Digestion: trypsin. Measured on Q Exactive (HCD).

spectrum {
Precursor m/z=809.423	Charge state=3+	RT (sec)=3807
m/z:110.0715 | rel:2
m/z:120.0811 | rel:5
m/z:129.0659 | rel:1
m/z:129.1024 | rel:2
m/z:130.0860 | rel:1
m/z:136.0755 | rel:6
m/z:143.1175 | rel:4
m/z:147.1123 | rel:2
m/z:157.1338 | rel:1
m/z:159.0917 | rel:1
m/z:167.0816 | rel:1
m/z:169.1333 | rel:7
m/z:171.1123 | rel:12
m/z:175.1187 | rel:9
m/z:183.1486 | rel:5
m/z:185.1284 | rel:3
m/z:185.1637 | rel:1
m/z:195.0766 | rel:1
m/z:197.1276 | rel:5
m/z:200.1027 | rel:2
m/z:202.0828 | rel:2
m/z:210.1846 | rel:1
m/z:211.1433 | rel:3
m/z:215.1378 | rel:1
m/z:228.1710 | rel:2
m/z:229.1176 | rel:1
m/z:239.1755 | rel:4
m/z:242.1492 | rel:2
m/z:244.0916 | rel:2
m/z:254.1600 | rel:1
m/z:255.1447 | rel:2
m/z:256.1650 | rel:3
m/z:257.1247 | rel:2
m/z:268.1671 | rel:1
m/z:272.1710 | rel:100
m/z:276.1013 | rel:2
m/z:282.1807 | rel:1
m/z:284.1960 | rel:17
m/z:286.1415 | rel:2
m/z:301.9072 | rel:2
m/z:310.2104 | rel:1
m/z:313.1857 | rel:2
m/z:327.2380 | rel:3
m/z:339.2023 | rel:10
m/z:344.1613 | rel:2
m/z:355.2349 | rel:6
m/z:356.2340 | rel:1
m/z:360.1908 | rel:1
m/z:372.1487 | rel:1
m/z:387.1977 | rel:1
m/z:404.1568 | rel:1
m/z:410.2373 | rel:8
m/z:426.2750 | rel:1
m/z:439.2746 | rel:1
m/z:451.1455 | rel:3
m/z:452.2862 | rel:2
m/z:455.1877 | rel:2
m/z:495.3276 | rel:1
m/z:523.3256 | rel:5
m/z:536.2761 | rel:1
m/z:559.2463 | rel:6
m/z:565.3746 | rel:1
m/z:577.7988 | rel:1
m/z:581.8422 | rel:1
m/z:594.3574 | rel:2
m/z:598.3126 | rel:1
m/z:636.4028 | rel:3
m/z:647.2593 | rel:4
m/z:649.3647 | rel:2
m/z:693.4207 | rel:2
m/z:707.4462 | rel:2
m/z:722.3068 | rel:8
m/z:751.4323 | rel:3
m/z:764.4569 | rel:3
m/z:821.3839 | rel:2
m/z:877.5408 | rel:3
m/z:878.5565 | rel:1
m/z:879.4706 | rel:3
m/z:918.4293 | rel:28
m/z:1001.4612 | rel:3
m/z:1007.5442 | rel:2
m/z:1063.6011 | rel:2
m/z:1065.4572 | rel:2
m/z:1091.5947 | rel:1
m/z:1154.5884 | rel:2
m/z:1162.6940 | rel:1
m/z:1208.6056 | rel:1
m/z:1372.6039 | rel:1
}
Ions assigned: 272.1710: y2 | 918.4293: y8 | 284.1960: b3 | 171.1123: b2 | 339.2023: int PLQ | 175.1187: y1 | 722.3068: y6 | 410.2373: int APLQ | 169.1333: int PV-CO | 136.0755: imm(Y) | 355.2349: b4 | 559.2463: y5 | 197.1276: int PV | 183.1486: int PL-CO | 523.3256: int PLQAL | 143.1175: a2 | 211.1433: int PL | 185.1284: int AL | 256.1650: int ALA | 636.4028: int PLQALL | 451.1455: int YGDD | 1001.4612: y9-CH4SO | 764.4569: b8 | 327.2380: a4 | 877.5408: b9 | 313.1857: int LQA | 255.1447: y2-NH3 | 344.1613: int M[Oxidation]PV | 276.1013: int QM[Oxidation] | 1065.4572: y9 | 693.4207: b7 | 242.1492: int LQ | 200.1027: int QA | 244.0916: int DGA | 452.2862: b5 | 257.1247: int GAQ | 286.1415: int LDG | 821.3839: y7 | 254.1600: y2-H2O | 1372.6039: y13-CH4SO | 129.0659: int GA | 565.3746: b6 | 387.1977: y3 | 1162.6940: b12 | 157.1338: int AL-CO | 372.1487: int DGAQ | 282.1807: int LAP | 404.1568: int GAQM[Oxidation] | 229.1176: int LD | 360.1908: int PVY
Interpretation: VALAPLQALLDGAQM[Oxidation]PVYGDDPR
Estimated confidence: confident
Elemental formula: C107H172N28O34S
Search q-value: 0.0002
Neutral mass: 2425.247 Da
Residues whose order the peaks leave open: V1-A2, L10-G12, A13-Q14, G19-D20